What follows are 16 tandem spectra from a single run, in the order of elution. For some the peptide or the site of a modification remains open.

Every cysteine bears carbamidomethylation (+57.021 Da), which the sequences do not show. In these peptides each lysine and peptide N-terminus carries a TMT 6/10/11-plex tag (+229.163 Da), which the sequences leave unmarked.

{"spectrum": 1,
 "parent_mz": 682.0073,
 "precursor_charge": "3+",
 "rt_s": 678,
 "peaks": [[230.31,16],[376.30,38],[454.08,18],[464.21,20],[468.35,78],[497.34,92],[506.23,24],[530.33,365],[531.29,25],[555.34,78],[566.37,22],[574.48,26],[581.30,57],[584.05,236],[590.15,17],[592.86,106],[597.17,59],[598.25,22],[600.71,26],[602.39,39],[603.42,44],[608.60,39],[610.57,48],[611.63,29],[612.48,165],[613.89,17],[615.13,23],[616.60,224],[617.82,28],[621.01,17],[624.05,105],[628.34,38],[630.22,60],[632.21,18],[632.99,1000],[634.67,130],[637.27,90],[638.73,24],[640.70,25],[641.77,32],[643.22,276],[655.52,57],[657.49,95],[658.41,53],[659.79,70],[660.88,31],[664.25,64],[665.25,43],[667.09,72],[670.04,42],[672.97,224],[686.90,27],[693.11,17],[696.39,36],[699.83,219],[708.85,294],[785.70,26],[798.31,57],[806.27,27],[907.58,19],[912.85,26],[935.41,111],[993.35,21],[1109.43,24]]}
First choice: SPSEPAHPEATT[Phospho]PGK, probability 0.95
Calculated monoisotopic mass: 2043.0080 Da; Cleavages seen: 8 of 14; Precursor neutral mass: 2043.000 Da
Ion assignments: y1 at 376.30; b7++ at 468.35; y8-H3PO4++ at 506.23; y3 at 530.33; y3 13C at 531.29; y8++ at 555.34; b9++ at 581.30; b10++ at 616.60; y9++ at 624.05; b4 at 630.22; b12-H3PO4++ at 708.85; b6 at 798.31; b13++ at 806.27; b7 at 935.41; y8 at 1109.43

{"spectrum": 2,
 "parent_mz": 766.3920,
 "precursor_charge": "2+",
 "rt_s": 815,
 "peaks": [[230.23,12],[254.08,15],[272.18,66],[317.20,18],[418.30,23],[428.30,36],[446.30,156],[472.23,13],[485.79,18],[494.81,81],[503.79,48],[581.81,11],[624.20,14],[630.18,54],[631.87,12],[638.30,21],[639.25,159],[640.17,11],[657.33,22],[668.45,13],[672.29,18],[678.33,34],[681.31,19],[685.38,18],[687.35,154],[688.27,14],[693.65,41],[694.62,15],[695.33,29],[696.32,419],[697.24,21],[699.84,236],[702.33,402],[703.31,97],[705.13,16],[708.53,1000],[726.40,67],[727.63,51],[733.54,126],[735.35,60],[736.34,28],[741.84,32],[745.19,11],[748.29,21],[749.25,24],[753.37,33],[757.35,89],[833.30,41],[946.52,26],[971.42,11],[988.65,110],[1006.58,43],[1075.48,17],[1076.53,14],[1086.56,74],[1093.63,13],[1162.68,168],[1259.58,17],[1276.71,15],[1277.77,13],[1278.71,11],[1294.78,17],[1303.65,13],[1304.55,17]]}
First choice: SEPRPPISS[Phospho]PR, probability 0.99
Calculated monoisotopic mass: 1530.7758 Da; Cleavages seen: 6 of 10; Precursor neutral mass: 1530.769 Da
Ion assignments: y2 at 272.18; a2 at 418.30; b2 at 446.30; y9-H3PO4++ or b7-H2O++ at 494.81; b7++ at 503.79; y6-H3PO4 at 638.30; y5 at 639.25; y5 13C at 640.17; y7-H3PO4 at 735.35; prec-H2O++ at 757.35; y7 at 833.30; y9-H3PO4 or b7-H2O at 988.65; b7 at 1006.58; y9 at 1086.56; b8 at 1093.63; b9-H3PO4 at 1162.68

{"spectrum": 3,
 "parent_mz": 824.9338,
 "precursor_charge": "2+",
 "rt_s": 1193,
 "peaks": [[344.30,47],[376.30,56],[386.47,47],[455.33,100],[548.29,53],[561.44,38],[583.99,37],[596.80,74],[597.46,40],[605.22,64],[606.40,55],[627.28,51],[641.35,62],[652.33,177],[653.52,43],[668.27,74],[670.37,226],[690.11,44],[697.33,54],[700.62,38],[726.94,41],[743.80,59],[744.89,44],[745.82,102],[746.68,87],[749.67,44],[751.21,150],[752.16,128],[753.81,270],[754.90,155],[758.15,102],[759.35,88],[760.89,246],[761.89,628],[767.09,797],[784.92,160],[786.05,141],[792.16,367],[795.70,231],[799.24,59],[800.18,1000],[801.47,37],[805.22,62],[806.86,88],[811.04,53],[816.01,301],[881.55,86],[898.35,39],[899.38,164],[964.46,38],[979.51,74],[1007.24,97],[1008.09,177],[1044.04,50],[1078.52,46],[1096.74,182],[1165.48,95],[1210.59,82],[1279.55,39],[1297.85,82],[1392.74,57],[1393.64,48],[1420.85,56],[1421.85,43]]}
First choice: RS[Phospho]PTVEPSTLPR, probability 0.98
Calculated monoisotopic mass: 1647.8548 Da; Cleavages seen: 3 of 11; Precursor neutral mass: 1647.853 Da
Ion assignments: b2-H3PO4 at 455.33; y6-H2O at 652.33; y6 at 670.37; b4 at 751.21; prec-H2O++ at 816.01; b6-H3PO4 or y8-NH3 at 881.55; y8 at 898.35; b6 at 979.51; y10-H2O at 1078.52; y10 at 1096.74; y11-H3PO4 at 1165.48; b10-H3PO4 at 1279.55

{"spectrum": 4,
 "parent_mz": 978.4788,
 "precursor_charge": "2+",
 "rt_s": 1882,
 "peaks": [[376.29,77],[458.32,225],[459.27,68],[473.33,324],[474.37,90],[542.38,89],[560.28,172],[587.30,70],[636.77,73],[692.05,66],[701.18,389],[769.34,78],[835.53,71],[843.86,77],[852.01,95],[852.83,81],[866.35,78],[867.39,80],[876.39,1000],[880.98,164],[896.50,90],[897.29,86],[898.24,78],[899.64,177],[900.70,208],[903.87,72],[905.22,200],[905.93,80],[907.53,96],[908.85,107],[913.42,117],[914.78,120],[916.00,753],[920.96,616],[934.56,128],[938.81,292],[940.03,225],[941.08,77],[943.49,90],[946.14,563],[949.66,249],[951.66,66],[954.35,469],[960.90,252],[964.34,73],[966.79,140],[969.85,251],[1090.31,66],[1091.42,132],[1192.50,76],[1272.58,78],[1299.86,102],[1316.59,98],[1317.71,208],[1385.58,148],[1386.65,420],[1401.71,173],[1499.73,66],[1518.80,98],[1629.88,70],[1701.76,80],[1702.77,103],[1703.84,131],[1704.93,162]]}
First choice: LDESMERPES[Phospho]PK, probability 0.99
Calculated monoisotopic mass: 1954.9477 Da; Cleavages seen: 8 of 11; Precursor neutral mass: 1954.943 Da
Ion assignments: y1 at 376.29; b2 at 458.32; b2 13C at 459.27; y2 at 473.33; y2 13C at 474.37; y3-H3PO4 at 542.38; b3 at 587.30; y10-H3PO4++ at 701.18; y4 at 769.34; y5 at 866.35; b6 at 934.56; b7 at 1090.31; b9 at 1316.59; b10-H3PO4 at 1385.58

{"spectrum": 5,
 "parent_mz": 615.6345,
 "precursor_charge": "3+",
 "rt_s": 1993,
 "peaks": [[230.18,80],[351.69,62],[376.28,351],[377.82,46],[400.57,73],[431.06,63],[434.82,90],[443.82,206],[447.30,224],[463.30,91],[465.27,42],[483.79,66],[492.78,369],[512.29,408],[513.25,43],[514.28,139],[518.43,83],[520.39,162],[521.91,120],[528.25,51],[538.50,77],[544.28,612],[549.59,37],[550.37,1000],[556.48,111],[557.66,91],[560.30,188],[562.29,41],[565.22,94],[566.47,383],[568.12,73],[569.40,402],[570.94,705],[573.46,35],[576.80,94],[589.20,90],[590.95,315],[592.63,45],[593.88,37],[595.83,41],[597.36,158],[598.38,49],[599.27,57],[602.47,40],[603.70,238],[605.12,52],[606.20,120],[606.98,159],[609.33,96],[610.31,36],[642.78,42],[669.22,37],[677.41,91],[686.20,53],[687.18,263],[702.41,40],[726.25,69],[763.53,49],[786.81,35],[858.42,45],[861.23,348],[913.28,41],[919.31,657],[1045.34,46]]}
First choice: AQT[Phospho]PPGPSLS[Phospho]GSK, probability 0.85; alternatively AQT[Phospho]PPGPS[Phospho]LSGSK, probability 0.10
Calculated monoisotopic mass: 1843.8888 Da; Cleavages seen: 6 of 12; Precursor neutral mass: 1843.882 Da
Ion assignments, assuming the first: y5-H3PO4++ at 351.69; y1 at 376.28; y2 at 463.30; y7++ at 492.78; b3-H3PO4 at 512.29; b3-H3PO4 13C at 513.25; b8-H2O++ at 514.28; y3 at 520.39; y10-H3PO4++ or y9++ at 569.40; b9-H2O++ at 570.94; y4-H3PO4 at 589.20; b4-H3PO4 or y10-H2O++ at 609.33; b11-H3PO4++ at 642.78; y4-H2O at 669.22; b12-H3PO4++ at 686.20; y4 at 687.18; y5-H3PO4 at 702.41; b6 at 861.23; b8 at 1045.34

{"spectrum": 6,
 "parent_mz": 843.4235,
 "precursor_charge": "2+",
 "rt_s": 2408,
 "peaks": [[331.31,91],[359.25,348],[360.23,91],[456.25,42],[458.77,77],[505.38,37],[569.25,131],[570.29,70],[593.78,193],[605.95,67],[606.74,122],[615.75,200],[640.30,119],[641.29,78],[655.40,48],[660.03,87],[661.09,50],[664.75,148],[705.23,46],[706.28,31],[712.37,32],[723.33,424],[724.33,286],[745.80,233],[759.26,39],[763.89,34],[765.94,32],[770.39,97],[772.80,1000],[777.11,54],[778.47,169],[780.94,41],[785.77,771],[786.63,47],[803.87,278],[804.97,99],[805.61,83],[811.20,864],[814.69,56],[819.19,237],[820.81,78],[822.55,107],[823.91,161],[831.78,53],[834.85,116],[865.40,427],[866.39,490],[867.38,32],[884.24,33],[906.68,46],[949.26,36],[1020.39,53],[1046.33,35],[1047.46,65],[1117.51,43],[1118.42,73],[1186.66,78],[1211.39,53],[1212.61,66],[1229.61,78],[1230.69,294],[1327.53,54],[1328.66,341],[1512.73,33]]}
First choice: EPPTS[Phospho]PGAAPSPLR, probability 0.75; alternatively EPPT[Phospho]SPGAAPSPLR, probability 0.15
Precursor neutral mass: 1684.832 Da
Ion assignments, assuming the first: b1 at 359.25; b1 13C at 360.23; b2 at 456.25; y5 at 569.25; y12-H2O++ at 606.74; y12++ or y13-H3PO4++ at 615.75; y6 at 640.30; y13++ at 664.75; b5-H3PO4 at 723.33; y9 at 865.40; b8 at 1046.33; b9 at 1117.51; y12-H2O at 1212.61; y13-H3PO4 at 1229.61; y12 at 1230.69; y13 at 1327.53

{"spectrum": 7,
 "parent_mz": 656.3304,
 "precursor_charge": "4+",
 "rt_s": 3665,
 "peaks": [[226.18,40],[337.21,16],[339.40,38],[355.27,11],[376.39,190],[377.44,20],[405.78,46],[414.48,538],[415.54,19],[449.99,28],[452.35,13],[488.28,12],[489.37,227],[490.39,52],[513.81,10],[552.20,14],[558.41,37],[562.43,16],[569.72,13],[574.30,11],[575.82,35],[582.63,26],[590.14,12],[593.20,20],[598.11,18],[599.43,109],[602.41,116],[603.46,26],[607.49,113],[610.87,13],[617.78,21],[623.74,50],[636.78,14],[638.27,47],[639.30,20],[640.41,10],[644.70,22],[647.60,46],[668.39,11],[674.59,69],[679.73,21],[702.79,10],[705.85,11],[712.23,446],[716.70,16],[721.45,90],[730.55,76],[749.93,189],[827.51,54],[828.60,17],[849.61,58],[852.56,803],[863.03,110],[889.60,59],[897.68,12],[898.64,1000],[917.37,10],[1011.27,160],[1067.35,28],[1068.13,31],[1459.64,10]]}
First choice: RESESESDET[Phospho]PPAAPQLIK, probability 0.65; alternatively RESESES[Phospho]DETPPAAPQLIK, probability 0.20; alternatively RES[Phospho]ESESDETPPAAPQLIK, probability 0.05
Precursor neutral mass: 2621.292 Da
Ion assignments, assuming the first: y1 at 376.39; y1 13C at 377.44; y5++ at 414.48; y6++ at 449.99; y2 at 489.37; y2 13C at 490.39; y9++ at 582.63; b3 or y3 at 602.41; b10-H2O++ at 721.45; y4 at 730.55; b14-H3PO4++ at 849.61; b13++ at 863.03; b14-H2O++ at 889.60; y6 at 898.64; y16++ or b16++ at 1011.27; b10 at 1459.64

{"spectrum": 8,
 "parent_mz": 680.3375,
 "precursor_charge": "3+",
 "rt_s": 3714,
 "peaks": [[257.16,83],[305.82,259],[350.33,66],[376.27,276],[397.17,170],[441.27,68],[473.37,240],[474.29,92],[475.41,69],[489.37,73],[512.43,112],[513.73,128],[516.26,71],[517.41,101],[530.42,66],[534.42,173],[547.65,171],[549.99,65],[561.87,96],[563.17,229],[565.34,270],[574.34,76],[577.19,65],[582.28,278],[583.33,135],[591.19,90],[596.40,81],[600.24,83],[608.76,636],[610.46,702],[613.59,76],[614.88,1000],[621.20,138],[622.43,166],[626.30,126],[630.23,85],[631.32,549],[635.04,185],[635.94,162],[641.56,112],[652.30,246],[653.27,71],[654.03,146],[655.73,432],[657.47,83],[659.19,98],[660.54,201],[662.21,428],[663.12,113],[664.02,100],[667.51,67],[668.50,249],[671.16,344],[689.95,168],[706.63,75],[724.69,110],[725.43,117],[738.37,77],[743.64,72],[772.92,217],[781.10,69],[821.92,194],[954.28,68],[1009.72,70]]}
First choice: S[Phospho]PS[Phospho]PTLGESLAPHK, probability 0.98
Calculated monoisotopic mass: 2037.9943 Da; Cleavages seen: 9 of 13; Precursor neutral mass: 2037.991 Da
Ion assignments: y2++ at 257.16; y3++ at 305.82; y1 at 376.27; b1 at 397.17; y6++ at 441.27; y8++ at 534.42; b3-H3PO4 at 563.17; b9-H3PO4++ at 574.34; y9++ at 591.19; y3 at 610.46; y10++ at 641.56; b10-H2O++ at 671.16; y11++ at 689.95; y12-H3PO4++ at 724.69; y13++ at 821.92; b6-H2O at 954.28

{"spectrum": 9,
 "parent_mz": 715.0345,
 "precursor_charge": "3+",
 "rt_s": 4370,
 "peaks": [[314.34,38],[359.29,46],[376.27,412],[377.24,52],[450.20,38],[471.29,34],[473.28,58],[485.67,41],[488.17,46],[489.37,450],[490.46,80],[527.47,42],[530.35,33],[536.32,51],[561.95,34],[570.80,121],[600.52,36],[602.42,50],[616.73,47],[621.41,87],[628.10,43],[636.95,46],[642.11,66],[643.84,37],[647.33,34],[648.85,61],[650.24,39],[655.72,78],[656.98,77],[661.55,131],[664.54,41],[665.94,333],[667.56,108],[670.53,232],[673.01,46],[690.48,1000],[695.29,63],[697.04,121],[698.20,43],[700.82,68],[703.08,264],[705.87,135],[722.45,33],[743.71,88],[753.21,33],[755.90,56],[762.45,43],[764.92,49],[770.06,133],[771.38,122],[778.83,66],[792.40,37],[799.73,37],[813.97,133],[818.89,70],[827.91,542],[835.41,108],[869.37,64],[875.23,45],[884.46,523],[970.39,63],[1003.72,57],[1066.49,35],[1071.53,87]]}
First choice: EPSVQEATS[Phospho]TSDILK, probability 0.75; alternatively EPSVQEAT[Phospho]STSDILK, probability 0.10; alternatively EPSVQEATST[Phospho]SDILK, probability 0.10
Precursor neutral mass: 2142.082 Da
Ion assignments, assuming the first: y1 at 376.27; y1 13C at 377.24; y2 at 489.37; y2 13C at 490.46; b9-H3PO4++ at 570.80; y3 at 602.42; b10-H3PO4++ at 621.41; b10-H2O++ at 661.55; b10++ at 670.53; b12-H3PO4++ at 722.45; b12++ at 771.38; b13-H3PO4++ at 778.83; b13++ at 827.91; b14-H3PO4++ or y13-H2O++ at 835.41; b14++ at 884.46; b7 at 970.39; b8 at 1071.53

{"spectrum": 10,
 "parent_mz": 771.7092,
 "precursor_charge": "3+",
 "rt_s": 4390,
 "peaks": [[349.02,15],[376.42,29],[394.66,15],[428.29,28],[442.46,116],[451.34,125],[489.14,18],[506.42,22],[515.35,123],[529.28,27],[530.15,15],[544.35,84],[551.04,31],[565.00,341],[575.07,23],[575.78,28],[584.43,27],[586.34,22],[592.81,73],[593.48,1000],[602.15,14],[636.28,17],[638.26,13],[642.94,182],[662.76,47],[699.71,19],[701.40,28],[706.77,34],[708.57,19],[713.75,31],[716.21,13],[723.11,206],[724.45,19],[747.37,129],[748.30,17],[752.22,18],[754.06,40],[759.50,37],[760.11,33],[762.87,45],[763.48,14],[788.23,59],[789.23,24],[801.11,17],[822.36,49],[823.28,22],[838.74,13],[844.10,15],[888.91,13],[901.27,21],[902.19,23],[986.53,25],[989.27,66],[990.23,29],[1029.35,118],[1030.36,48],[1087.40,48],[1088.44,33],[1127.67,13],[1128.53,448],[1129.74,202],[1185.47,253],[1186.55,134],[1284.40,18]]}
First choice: DALGDSLQVPVS[Phospho]PSSTTSSR, probability 0.95
Calculated monoisotopic mass: 2312.1100 Da; Cleavages seen: 10 of 19; Precursor neutral mass: 2312.106 Da
Ion assignments: b7++ at 451.34; b8++ at 515.35; b3 at 529.28; y11-H3PO4++ or y10++ at 544.35; y5 at 551.04; b9++ at 565.00; b4 at 586.34; y11++ at 593.48; y12++ at 642.94; b11++ at 662.76; b5 at 701.40; y13++ at 706.77; b6 at 788.23; b6 13C at 789.23; y8 at 822.36; y8 13C at 823.28; b7 at 901.27; y9 at 989.27; y9 13C at 990.23; b8 at 1029.35; b8 13C at 1030.36; y11-H3PO4 at 1087.40; b9 at 1128.53; y11 at 1185.47; y11 13C at 1186.55

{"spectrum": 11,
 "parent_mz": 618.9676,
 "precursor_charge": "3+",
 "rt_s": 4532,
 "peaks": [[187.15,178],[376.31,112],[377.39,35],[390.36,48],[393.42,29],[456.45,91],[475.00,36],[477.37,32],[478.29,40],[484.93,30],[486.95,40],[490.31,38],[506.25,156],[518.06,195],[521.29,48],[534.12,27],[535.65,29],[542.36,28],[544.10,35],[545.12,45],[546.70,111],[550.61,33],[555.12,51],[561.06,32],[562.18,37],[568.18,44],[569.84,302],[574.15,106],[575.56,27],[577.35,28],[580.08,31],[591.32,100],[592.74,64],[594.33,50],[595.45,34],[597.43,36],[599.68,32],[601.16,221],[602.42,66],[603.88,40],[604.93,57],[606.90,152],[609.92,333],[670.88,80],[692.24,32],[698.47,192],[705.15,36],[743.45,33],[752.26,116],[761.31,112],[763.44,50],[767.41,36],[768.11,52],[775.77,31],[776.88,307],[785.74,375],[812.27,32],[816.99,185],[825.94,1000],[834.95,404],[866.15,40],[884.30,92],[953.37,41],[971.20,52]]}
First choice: LIIESPSNTSS[Phospho]TEPA, probability 0.30; alternatively LIIESPSNTSST[Phospho]EPA, probability 0.15; alternatively LIIESPSNT[Phospho]SSTEPA, probability 0.15; alternatively LIIESPSNTS[Phospho]STEPA, probability 0.15
Precursor neutral mass: 1853.881 Da
Ion assignments, assuming the first: y2 at 187.15; b2 at 456.45; b4 at 698.47; b12-H2O++ at 761.31; b5 at 785.74; b13-H2O++ at 825.94; b13++ at 834.95

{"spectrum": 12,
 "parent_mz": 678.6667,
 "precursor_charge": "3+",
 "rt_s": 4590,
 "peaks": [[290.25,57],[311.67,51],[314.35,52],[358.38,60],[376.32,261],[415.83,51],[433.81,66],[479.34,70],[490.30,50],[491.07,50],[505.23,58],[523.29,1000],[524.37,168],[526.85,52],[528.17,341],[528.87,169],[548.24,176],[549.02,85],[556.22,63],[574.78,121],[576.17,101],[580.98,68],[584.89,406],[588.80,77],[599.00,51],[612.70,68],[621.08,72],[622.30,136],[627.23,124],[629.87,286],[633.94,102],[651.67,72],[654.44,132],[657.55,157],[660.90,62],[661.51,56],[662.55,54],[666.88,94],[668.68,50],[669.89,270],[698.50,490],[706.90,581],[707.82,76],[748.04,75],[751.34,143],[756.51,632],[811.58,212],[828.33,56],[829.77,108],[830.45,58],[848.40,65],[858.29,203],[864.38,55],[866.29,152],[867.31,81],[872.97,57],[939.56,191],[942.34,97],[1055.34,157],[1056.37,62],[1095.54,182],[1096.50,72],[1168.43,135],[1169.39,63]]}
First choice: SSS[Phospho]QENLLDEVM[Oxidation]K, probability 0.45; alternatively SS[Phospho]SQENLLDEVM[Oxidation]K, probability 0.40; alternatively S[Phospho]SSQENLLDEVM[Oxidation]K, probability 0.15
Precursor neutral mass: 2032.978 Da
Ion assignments, assuming the first: y3++ at 311.67; y1 or y4++ at 376.32; y5++ at 433.81; b7-H3PO4++ at 479.34; y6++ at 490.30; y2-H2O at 505.23; y2 at 523.29; y2 13C at 524.37; b7++ at 528.17; b8++ at 584.89; y3 at 622.30; b10++ at 706.90; y4 at 751.34; b11++ at 756.51; b5 at 828.33; b12++ at 829.77; y5-H2O at 848.40; y5 at 866.29; y5 13C at 867.31; b6 at 942.34; b7 at 1055.34; b7 13C at 1056.37; b8 at 1168.43; b8 13C at 1169.39

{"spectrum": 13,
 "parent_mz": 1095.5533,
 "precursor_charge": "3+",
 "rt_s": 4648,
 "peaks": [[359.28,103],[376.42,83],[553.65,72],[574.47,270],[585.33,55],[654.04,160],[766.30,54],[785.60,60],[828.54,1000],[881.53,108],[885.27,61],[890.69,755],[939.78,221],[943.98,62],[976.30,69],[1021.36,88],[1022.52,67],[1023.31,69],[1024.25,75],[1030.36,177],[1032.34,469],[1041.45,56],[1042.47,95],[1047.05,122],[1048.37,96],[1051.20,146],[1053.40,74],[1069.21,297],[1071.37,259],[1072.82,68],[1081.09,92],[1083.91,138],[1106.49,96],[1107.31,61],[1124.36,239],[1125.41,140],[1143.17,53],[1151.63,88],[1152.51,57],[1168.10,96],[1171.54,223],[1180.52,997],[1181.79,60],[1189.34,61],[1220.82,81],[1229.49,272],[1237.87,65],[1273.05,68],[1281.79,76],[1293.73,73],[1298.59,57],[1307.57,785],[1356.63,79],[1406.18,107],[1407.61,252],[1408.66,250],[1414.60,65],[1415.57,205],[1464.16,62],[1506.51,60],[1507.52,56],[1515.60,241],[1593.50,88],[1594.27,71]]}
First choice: EPEQDGPAAPADGSTVESLPRPLS[Phospho]PTK, probability 0.90; alternatively EPEQDGPAAPADGSTVES[Phospho]LPRPLSPTK, probability 0.05
Calculated monoisotopic mass: 3283.6379 Da; Cleavages seen: 10 of 26; Precursor neutral mass: 3283.638 Da
Ion assignments, assuming the first: b1 at 359.28; y1 at 376.42; y3 at 574.47; b3 at 585.33; y10-H3PO4++ at 654.04; b5 at 828.54; y15-H3PO4++ at 890.69; y15++ at 939.78; b8 at 1053.40; b9 at 1124.36; b9 13C at 1125.41; y20-H2O++ at 1143.17; y22-H3PO4++ at 1180.52; y22++ at 1229.49; y23-H3PO4++ at 1237.87; b23++ at 1273.05; b24-H3PO4++ at 1307.57; b26-H3PO4++ or y25-H2O++ at 1406.18; b12 at 1407.61; b12 13C at 1408.66; y25++ at 1415.57; y26++ at 1464.16

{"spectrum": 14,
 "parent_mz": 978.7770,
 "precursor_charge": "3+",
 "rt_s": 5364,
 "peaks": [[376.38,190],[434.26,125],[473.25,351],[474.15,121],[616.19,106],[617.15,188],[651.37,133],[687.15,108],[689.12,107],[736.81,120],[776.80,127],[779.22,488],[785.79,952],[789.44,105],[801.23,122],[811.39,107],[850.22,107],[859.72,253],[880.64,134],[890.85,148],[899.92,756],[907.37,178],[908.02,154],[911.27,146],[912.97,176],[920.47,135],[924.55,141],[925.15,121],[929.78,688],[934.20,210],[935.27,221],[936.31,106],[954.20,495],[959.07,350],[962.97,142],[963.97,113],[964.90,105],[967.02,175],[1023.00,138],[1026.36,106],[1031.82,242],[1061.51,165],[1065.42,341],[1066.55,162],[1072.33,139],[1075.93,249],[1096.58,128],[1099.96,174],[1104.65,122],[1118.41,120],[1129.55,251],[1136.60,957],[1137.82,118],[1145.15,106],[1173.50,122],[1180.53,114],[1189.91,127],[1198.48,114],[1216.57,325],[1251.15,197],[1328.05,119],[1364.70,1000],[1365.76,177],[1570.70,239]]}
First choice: VTTEEFEAPMPSAVSGDDS[Phospho]QLTASR, probability 0.80
Precursor neutral mass: 2933.309 Da
Ion assignments: y4 at 434.26; y15++ at 785.79; b5 at 789.44; y17++ at 899.92; b7 at 1065.42; b7 13C at 1066.55; y9 at 1072.33; y10 at 1129.55; b8 at 1136.60; y11-H2O at 1198.48; y11 at 1216.57; b21++ at 1251.15; b10 at 1364.70; b10 13C at 1365.76; y15 at 1570.70

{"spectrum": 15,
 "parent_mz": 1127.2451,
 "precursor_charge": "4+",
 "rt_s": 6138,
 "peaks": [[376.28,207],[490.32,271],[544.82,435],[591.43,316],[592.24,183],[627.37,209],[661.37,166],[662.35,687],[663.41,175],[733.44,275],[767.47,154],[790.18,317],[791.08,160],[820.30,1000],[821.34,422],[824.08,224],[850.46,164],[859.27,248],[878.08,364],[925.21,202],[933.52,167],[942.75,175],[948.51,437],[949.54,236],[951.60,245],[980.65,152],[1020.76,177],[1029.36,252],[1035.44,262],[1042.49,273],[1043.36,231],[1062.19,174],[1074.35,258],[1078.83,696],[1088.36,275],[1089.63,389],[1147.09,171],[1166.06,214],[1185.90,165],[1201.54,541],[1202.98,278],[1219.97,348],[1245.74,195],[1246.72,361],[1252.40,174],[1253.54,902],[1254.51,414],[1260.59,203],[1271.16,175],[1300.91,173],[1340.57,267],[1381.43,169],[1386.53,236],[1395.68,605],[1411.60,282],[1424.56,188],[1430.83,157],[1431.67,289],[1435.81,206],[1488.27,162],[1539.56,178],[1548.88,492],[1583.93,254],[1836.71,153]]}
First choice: SQSEESASAFSADDLM[Oxidation]SIDLAEQMANDS[Phospho]DDSISAATNK, probability 0.45; alternatively SQSEESASAFSADDLM[Oxidation]SIDLAEQMANDSDDS[Phospho]ISAATNK, probability 0.25; alternatively SQSEESASAFSADDLMSIDLAEQM[Oxidation]ANDS[Phospho]DDSISAATNK, probability 0.15; alternatively SQSEESASAFSADDLM[Oxidation]S[Phospho]IDLAEQMANDSDDSISAATNK, probability 0.10
Precursor neutral mass: 4504.951 Da
Ion assignments, assuming the first: y1 at 376.28; y2 at 490.32; y3 at 591.43; b10++ at 627.37; b4 at 661.37; y4 at 662.35; y4 13C at 663.41; y5 at 733.44; y6 at 820.30; y6 13C at 821.34; y13++ at 824.08; b6-H2O or y14++ at 859.27; b15++ at 878.08; y7 at 933.52; b7 at 948.51; b7 13C at 949.54; b16++ at 951.60; b8 at 1035.44; b21++ at 1201.54; y20++ at 1202.98; b10 at 1253.54; b10 13C at 1254.51; b11 at 1340.57; b12 at 1411.60; y24-NH3++ or y24-H2O++ at 1424.56; b25++ at 1430.83; y27++ at 1583.93

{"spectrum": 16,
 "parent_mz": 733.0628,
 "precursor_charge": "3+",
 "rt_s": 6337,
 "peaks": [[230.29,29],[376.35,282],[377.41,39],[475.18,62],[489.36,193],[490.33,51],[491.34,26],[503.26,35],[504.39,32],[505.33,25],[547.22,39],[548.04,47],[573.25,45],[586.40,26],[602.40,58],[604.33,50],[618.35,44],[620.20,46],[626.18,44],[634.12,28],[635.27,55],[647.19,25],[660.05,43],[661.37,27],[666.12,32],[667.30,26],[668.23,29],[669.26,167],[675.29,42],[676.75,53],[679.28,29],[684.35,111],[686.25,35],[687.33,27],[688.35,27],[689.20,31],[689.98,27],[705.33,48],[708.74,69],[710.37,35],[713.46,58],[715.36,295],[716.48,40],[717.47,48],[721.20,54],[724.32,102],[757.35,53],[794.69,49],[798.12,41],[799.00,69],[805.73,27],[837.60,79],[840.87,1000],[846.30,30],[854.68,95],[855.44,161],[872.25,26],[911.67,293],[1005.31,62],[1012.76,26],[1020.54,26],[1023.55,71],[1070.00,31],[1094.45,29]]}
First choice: DVT[Phospho]VLSVAEEQDLLK, probability 0.60; alternatively DVTVLS[Phospho]VAEEQDLLK, probability 0.30
Precursor neutral mass: 2196.167 Da
Ion assignments, assuming the first: y1 at 376.35; y1 13C at 377.41; y2 at 489.36; y2 13C at 490.33; y3 at 602.40; y4 at 717.47; b4 at 724.32; b13++ at 854.68; b14++ at 911.67; b7 at 1023.55

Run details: The sample analysed here came from Homo sapiens. The study examines how short (3 h) amino acid withdrawal remodels the phosphoproteome of cytosolic and nuclear fractions of HEK293T cells. Fractionated samples from fed and starved cells were combined by TMT labelling, enriched for phosphopeptides and split into high-pH fractions. Experimental condition: strain: HEK293T; material: cells; extract: phosphopeptide enrichment (Fe-NTA); fraction: 4. Protein digestion was performed with trypsin. MS instrument: Orbitrap Fusion Lumos | fragmentation: CID. Expect fragment mass errors of up to 0.5 m/z.